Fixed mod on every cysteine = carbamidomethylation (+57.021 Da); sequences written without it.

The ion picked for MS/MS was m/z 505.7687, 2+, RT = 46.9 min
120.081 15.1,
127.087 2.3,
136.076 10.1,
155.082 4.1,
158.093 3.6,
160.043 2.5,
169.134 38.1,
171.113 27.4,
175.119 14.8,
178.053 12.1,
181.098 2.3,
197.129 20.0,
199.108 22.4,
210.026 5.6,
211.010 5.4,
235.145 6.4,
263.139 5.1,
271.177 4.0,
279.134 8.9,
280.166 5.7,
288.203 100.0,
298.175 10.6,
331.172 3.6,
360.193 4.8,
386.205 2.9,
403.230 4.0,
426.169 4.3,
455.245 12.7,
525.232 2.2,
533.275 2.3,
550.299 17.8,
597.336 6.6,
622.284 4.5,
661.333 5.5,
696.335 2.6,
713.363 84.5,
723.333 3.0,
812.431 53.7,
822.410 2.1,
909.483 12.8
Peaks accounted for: [(288.203, "y2"), (713.363, "y5"), (812.431, "y6"), (169.134, "PV-CO internal"), (171.113, "a2"), (199.108, "b2"), (197.129, "PV internal"), (550.299, "y4"), (120.081, "imm(F)"), (175.119, "y1"), (909.483, "y7"), (455.245, "y7++"), (298.175, "b3"), (136.076, "imm(Y)"), (235.145, "VY-CO internal"), (280.166, "b3-H2O"), (263.139, "VY internal"), (360.193, "PVY internal"), (622.284, "PVYFD internal"), (426.169, "YFD internal"), (403.230, "y3"), (271.177, "y2-NH3"), (158.093, "y1-NH3"), (723.333, "b6"), (386.205, "y3-NH3"), (696.335, "y5-NH3"), (181.098, "b2-H2O"), (533.275, "y4-NH3"), (525.232, "VYFD internal")]
First choice: TPVYFDLR (confidence 0.99)
Modified residues: none; Elemental formula: C48H71N11O13; Precursor error: -0.4 ppm; Matched intensity: 89%; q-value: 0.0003; Observed mass: 1009.523 Da

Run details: Proteins were proteolysed with trypsin. Spectra from Q Exactive, fragmentation method HCD.